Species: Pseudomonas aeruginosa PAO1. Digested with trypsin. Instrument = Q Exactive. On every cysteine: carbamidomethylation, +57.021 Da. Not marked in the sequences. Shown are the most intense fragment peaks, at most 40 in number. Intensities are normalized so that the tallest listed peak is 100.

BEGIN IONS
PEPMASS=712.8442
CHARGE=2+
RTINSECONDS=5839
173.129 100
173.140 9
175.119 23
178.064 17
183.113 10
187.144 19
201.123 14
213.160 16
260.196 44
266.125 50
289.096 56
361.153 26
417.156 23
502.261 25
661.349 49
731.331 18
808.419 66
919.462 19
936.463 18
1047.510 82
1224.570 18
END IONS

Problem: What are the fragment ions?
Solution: y2 +LK 260.196; y6 661.349; y7 +F 808.419; y10 +CQQ 1224.570; b2 +SL 201.123; b3 +C 361.153; y9-17 1047.510; b2-18 183.113; a2 173.129; internal-CQ 289.096; internal-CQQ 417.156

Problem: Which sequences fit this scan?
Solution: SLCQQFGTQDLK (confidence 99%)